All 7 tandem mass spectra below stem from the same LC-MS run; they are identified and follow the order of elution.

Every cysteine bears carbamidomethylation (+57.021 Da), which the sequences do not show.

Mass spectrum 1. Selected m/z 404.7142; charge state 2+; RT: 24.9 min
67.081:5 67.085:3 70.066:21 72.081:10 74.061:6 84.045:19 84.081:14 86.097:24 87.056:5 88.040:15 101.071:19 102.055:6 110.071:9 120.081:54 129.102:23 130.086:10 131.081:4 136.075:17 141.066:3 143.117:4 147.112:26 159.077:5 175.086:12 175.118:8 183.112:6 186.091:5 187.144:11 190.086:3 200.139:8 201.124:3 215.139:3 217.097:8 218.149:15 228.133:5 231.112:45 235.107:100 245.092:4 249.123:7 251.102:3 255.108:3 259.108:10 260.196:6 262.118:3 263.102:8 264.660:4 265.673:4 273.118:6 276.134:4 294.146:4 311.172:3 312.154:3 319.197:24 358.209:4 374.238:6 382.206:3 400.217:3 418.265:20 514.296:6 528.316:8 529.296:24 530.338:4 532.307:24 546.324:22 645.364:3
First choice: DFQVTAK [secure]
Calculated mass: 807.4127 Da
Protein: S15 sporozoite-expressed protein (TGGT1_216650, S7UKW3)
Residues: 275-281
Observed mass: 807.414 Da
Labelled peaks: immonium V (72.081) | immonium T (74.061) | immonium Q-NH3 (84.045) | immonium K-NH3 (84.081) | a1 (88.040) | immonium Q (101.071) | immonium F (120.081) | y1-H2O (129.102) | y1-NH3 (130.086) | y1 (147.112) | y2-H2O (200.139) | y2-NH3 (201.124) | y2 (218.149) | internal QV (228.133) | a2 (235.107) | b2-H2O (245.092) | b2 (263.102) | y5-H2O²⁺ (264.660) | internal FQ (276.134) | y3 (319.197) | internal QVTA (400.217) | y4 (418.265) | y5-H2O (528.316) | y5-NH3 (529.296) | y5 (546.324)

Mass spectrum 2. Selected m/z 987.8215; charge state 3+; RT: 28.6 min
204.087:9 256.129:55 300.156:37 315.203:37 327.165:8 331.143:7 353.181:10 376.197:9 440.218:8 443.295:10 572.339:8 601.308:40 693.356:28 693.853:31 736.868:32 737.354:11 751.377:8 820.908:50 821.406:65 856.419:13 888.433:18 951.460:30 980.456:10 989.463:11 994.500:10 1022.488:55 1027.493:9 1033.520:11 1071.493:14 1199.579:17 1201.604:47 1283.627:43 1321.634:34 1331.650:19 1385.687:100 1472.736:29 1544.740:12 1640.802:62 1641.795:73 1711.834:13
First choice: LADPPAGAGASAAAEAPASPSPASSSAEEKPAK [probable]
Calculated mass: 2960.4363 Da
Protein: Transmembrane protein (TGGT1_313070, S7UTA1)
Residues: 150-182
Observed mass: 2960.443 Da
Labelled peaks: internal PAS (256.129) | b3 (300.156) | y3 (315.203) | internal APAS (327.165) | internal PASP (353.181) | y4 (443.295) | y5 (572.339) | y12²⁺ (601.308) | b8 (693.356) | y15²⁺ (736.868) | y17²⁺ (820.908) | b10 (821.406) | y18²⁺ (856.419) | y22²⁺ (1027.493) | y10 (1033.520) | y12 (1201.604) | b16 (1321.634) | y30²⁺ (1331.650) | y14 (1385.687) | y15 (1472.736) | y17 (1640.802) | y17 isotope (1641.795) | y18 (1711.834)

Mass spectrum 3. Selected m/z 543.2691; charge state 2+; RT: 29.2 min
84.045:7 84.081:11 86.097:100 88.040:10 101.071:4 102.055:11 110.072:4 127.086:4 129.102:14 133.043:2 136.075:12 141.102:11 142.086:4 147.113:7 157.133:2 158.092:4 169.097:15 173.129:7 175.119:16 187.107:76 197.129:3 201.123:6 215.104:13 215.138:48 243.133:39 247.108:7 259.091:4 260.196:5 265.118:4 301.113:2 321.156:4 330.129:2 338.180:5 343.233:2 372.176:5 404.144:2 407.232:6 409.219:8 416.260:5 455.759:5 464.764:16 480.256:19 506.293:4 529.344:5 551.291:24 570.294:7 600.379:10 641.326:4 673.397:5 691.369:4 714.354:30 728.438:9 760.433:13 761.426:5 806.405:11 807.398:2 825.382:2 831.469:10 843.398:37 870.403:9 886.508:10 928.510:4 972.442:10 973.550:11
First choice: LEEYAAAYR [secure]
Calculated mass: 1084.5189 Da
Protein: Rhoptry neck protein RON3 (TGGT1_223920, S7UWM8)
Residues: 1643-1651
Observed mass: 1084.524 Da
Labelled peaks: immonium E-H2O (84.045) | immonium L/I (86.097) | immonium E (102.055) | immonium Y (136.075) | y1-NH3 (158.092) | y1 (175.119) | a2 (215.138) | b2 (243.133) | internal EE (259.091) | y2-NH3 (321.156) | y2 (338.180) | b3 (372.176) | y3 (409.219) | y4 (480.256) | y5 (551.291) | y6 (714.354) | y7-H2O (825.382) | y7 (843.398) | y8 (972.442)
Another precursor seems to contribute: DVDNAYM(ox)IK/2 at m/z 542.75, with y1 (147.113) | b2 (215.104) | y2 (260.196) | b3 (330.129) | y3 (407.232) | y4 (570.294) | y7 (870.403)

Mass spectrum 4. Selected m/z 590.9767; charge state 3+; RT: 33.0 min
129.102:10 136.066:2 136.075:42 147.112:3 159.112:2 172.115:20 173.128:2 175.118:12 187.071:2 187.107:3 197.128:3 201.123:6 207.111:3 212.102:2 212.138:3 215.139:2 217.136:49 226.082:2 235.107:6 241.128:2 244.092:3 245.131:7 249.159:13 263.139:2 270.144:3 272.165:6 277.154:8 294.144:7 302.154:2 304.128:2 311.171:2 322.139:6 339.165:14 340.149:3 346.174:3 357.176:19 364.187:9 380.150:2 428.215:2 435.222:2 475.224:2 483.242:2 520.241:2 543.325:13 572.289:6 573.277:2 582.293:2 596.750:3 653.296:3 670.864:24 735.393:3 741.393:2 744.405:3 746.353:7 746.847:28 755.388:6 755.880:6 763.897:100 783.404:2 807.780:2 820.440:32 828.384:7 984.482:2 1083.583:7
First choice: MLGETRPLESNPGTLR [secure]
Calculated mass: 1769.9094 Da
Protein: Nucleoside diphosphate kinase (TGGT1_295350, A0A125YXT7)
Residues: 92-107
Observed mass: 1769.908 Da
Labelled peaks: y1 (175.118) | internal GE (187.071) | internal TL-H2O (197.128) | internal NP (212.102) | internal TL (215.139) | a2 (217.136) | b2 (245.131) | y5²⁺ (272.165) | b3 (302.154) | y7-NH3²⁺ (364.187) | y8-H2O²⁺ (428.215) | y5 (543.325) | y12²⁺ (670.864) | y13²⁺ (735.393) | y7 (744.405) | y14-NH3²⁺ (755.388) | y14²⁺ (763.897) | y15²⁺ (820.440) | y10 (1083.583)

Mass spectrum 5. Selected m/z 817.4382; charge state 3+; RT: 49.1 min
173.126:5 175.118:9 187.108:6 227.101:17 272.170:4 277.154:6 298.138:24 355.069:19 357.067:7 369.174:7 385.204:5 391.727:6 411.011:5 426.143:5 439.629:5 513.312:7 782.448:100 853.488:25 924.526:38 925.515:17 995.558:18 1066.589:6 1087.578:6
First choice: AALEFTGLGVGAPEAAAAAPTAVAAPR [probable]
Calculated mass: 2449.2965 Da
Protein: Phospholipase, patatin family protein (TGGT1_212130, S7UWG7)
Residues: 289-315
Observed mass: 2449.293 Da
Labelled peaks: y1 (175.118) | internal PE (227.101) | y2 (272.170) | internal APE (298.138) | internal APEA (369.174) | b4 (385.204) | y8²⁺ (391.727) | y5 (513.312) | y8 (782.448) | y9 (853.488) | y10 (924.526) | y11 (995.558) | y12 (1066.589) | b12 (1087.578)

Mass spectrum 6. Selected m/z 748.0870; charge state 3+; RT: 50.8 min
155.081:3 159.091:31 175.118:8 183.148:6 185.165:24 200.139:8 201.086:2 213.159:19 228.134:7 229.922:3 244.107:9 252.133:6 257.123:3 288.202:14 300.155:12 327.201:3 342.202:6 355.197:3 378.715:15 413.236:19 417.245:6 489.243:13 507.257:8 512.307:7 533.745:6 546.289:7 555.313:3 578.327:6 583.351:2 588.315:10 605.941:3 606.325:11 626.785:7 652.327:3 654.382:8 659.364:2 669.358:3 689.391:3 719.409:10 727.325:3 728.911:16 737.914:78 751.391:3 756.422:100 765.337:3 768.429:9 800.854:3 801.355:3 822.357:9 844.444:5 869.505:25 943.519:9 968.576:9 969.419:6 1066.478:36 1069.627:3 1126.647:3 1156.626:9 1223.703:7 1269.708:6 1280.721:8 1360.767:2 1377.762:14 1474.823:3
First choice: LVEAVAANPPGPGTVIPLEELR [secure]
Calculated mass: 2241.2369 Da
Protein: Rhoptry neck protein RON5 (TGGT1_311470, S7W8Q7)
Residues: 448-469
Observed mass: 2241.239 Da
Labelled peaks: internal PG (155.081) | y1 (175.118) | a2 (185.165) | internal EA (201.086) | b2 (213.159) | internal PPG (252.133) | internal AAN (257.123) | y2 (288.202) | internal VEA (300.155) | b3 (342.202) | internal PGTV (355.197) | y6²⁺ (378.715) | b4 (413.236) | y3 (417.245) | internal PPGPGT (507.257) | b5 (512.307) | y4 (546.289) | y10-NH3²⁺ (555.313) | b6 (583.351) | b7 (654.382) | y5 (659.364) | y13²⁺ (689.391) | y14-H2O²⁺ (728.911) | y14²⁺ (737.914) | b8-NH3 (751.391) | y6 (756.422) | b8 (768.429) | y7 (869.505) | y8 (968.576) | y9 (1069.627) | y10 (1126.647) | y11 (1223.703) | y12 (1280.721) | y13 (1377.762) | y14 (1474.823)

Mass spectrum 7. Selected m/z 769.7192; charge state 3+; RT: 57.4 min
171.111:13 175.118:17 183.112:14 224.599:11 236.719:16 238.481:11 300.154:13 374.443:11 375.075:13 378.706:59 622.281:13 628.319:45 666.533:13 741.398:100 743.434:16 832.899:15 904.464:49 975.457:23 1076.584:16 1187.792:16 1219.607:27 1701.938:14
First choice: RGDWLIYVTDLGQEEHFTK [probable]
Calculated mass: 2306.1331 Da
Protein: arginine--tRNA ligase (TGGT1_210840, S7UKP6)
Residues: 327-345
Observed mass: 2306.136 Da
Labelled peaks: internal LG (171.111) | b5 (628.319) | b6 (741.398) | b7 (904.464) | y8 (975.457) | b10 (1219.607)

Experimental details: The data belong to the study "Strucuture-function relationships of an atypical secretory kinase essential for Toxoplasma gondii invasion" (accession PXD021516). The biological source of the sample is Toxoplasma gondii GT1. Toxoplasma gondii tachyzoites with the rhoptry kinase RON13 knocked down were compared with parental parasites. RON4 was immunoprecipitated and analysed by mass spectrometry to study the RON complex. The study aims to show how RON13 affects phosphorylation and invasion. Protease used: trypsin. Note that the instrument was Q Exactive Plus.